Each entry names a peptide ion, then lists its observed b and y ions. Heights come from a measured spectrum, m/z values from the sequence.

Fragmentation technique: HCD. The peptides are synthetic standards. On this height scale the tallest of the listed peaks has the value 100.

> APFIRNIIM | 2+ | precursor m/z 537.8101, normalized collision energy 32
150.058 37 y1
169.097 21 b2
263.142 18 y2
316.166 7 b3
350.200 17 b6++
406.742 31 b7++
429.250 2 b4
463.285 2 b8++
502.292 13 y8++
585.351 6 b5
646.370 17 y5
699.394 42 b6
759.455 30 y6
812.478 100 b7
906.523 78 y7
925.562 31 b8
1003.576 14 y8

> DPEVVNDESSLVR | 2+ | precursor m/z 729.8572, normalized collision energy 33
175.119 10 y1
213.087 27 b2
274.187 3 y2
342.130 100 b3
387.271 2 y3
441.198 30 b4
474.303 4 y4
540.266 7 b5
561.336 11 y5
654.309 1 b6
672.344 4 y12++
690.378 21 y6
805.405 15 y7
919.448 59 y8
1018.516 89 y9
1117.585 27 y10
1246.627 10 y11

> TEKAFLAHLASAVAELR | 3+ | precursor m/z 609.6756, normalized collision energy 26
175.119 5 y1
231.098 32 b2
288.203 35 y2
294.179 1 y5++
359.193 6 b3
417.246 6 y3
430.230 12 b4
449.743 100 b8++
465.274 2 y9++
488.283 25 y4
506.285 73 b9++
533.804 21 y10++
541.803 58 b10++
569.322 9 y11++
577.298 6 b5
585.319 21 b11++
587.351 30 y5
620.838 20 b12++
625.864 9 y12++
658.388 23 y6
670.372 12 b13++
690.382 4 b6
699.399 28 y13++
705.891 6 b14++
734.917 58 y14++
745.420 64 y7
761.419 19 b7
770.412 11 b15++
798.965 57 y15++
816.457 83 y8
863.486 2 y16++
898.478 8 b8
929.541 30 y9
1066.600 4 y10
1137.637 1 y11

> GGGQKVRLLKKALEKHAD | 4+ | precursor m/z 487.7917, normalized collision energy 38
115.050 54 b2
134.045 59 y1
172.072 15 b3
205.082 55 y2
266.164 8 b8+++
300.130 8 b4
342.141 100 y3
342.201 19 b7++
356.685 17 y6++
389.256 25 b11+++
392.203 10 y7++
398.743 6 b8++
412.935 17 b12+++
450.630 10 b13+++
455.285 14 b9++
456.251 11 y8++
470.236 28 y4
474.624 5 y12+++
507.647 13 y13+++
519.333 28 b10++
527.294 5 b6
536.342 10 b15+++
550.346 19 y14+++
582.028 5 b16+++
583.380 12 b11++
593.032 7 y15+++
599.278 35 y5
612.039 18 y16+++
618.899 16 b12++
631.046 3 y17+++
675.441 6 b13++
712.362 24 y6
739.962 8 b14++
783.400 25 y7
804.009 4 b15++
909.563 8 b9
911.495 5 y8
1037.658 8 b10

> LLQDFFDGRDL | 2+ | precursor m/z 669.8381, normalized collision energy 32
132.102 11 y1
227.175 25 b2
355.234 8 b3
435.211 2 y7++
460.251 61 y4
470.261 7 b4
556.754 3 y9++
575.278 44 y5
722.347 59 y6
869.415 66 y7
984.442 100 y8
1112.501 75 y9
1225.585 12 y10

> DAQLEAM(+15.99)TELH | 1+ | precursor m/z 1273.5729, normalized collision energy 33
156.077 97 y1
187.071 15 b2
269.161 57 y2
315.130 87 b3
398.203 29 y3
428.214 56 b4
499.251 75 y4
557.257 78 b5
628.294 100 b6
646.286 39 y5
717.324 41 y6
775.329 18 b7
846.366 19 y7
876.377 14 b8
959.450 11 y8
1005.419 8 b9
1118.503 5 b10
1158.546 6 y10

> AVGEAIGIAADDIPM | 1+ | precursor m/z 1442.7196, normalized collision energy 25
247.111 9 y2
428.214 13 b5
541.298 32 b6
598.320 26 b7
711.404 62 b8
782.441 32 b9
853.478 21 b10
902.429 4 y9
968.505 14 b11
1083.532 100 b12
1196.616 82 b13

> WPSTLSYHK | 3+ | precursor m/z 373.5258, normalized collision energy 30
147.113 49 y1
267.637 13 y4++
284.139 3 b2
284.172 68 y2
324.179 2 y5++
374.703 2 y6++
447.235 31 y3
466.745 16 y8++
472.219 7 b4
534.267 100 y4
647.351 28 y5
748.399 26 y6
835.431 50 y7

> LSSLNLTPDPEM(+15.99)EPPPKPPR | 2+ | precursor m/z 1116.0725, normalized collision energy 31
175.119 8 y1
201.123 6 b2
272.172 3 y2
288.155 7 b3
369.224 62 y3
401.239 3 b4
515.282 19 b5
594.372 5 y5
628.366 14 b6
645.829 26 y11++
691.425 12 y6
729.414 17 b7
751.869 19 y13++
788.478 100 y7
802.393 8 y14++
858.935 2 y15++
915.956 2 y16++
917.520 5 y8
941.494 6 b9
972.498 2 y17++
1064.556 6 y9
1290.651 68 y11
1405.678 4 y12
1443.667 3 b13
1502.731 72 y13
1603.778 18 y14
1716.863 3 y15
1830.906 2 y16
1862.920 1 b17

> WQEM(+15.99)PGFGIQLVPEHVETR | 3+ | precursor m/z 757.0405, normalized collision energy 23
276.167 8 y2
315.145 33 b2
434.220 30 y7++
444.188 11 b3
483.754 7 y8++
504.278 1 y4
540.296 1 y9++
591.223 28 b4
604.325 4 y10++
641.337 3 y5
689.378 9 y12++
762.912 1 y13++
791.423 2 y14++
839.949 70 y15++
867.432 100 y7
892.366 5 b7
913.467 16 y16++
949.387 4 b8
966.500 10 y8
977.988 51 y17++
997.477 4 b17++
1042.017 1 y18++
1062.471 5 b9
1079.584 7 y9
1190.530 8 b10
1207.643 4 y10
1303.614 5 b11
1402.682 4 b12

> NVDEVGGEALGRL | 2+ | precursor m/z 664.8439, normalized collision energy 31
132.102 2 y1
214.119 21 b2
288.203 2 y2
329.146 19 b3
345.224 14 y3
458.188 32 b4
458.309 7 y4
529.346 13 y5
557.257 3 b5
658.388 5 y6
715.410 18 y7
772.431 100 y8
871.500 36 y9
984.463 1 b10
1000.542 12 y10
1115.569 25 y11

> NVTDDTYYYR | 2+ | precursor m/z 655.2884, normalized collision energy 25
175.119 3 y1
214.119 41 b2
315.166 7 b3
338.182 5 y2
430.193 1 b4
501.246 7 y3
548.733 3 y8++
598.267 2 y9++
664.309 7 y4
765.357 9 y5
880.384 11 y6
995.411 22 y7
1096.458 100 y8

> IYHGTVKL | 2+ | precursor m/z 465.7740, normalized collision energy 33
132.102 58 y1
260.197 54 y2
277.155 11 b2
327.700 100 y6++
359.265 7 y3
400.227 12 b7++
409.232 61 y7++
414.214 60 b3
460.313 6 y4
471.235 13 b4
517.334 48 y5
572.283 35 b5
654.393 87 y6
671.351 30 b6
799.446 10 b7
817.457 40 y7

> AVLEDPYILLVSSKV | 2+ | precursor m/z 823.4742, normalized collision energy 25
171.113 57 b2
246.181 7 y2
284.197 52 b3
333.213 8 y3
413.239 27 b4
420.245 78 y4
519.314 30 y5
528.266 38 b5
559.845 13 y10++
617.358 7 y11++
625.319 1 b6
632.398 24 y6
681.879 3 y12++
738.421 43 y13++
745.482 26 y7
787.956 3 y14++
788.383 4 b7
858.566 8 y8
901.467 14 b8
1014.551 11 b9
1021.629 7 y9
1118.682 100 y10
1127.635 11 b10
1226.703 13 b11
1233.709 69 y11
1313.735 2 b12
1362.751 42 y12
1475.836 22 y13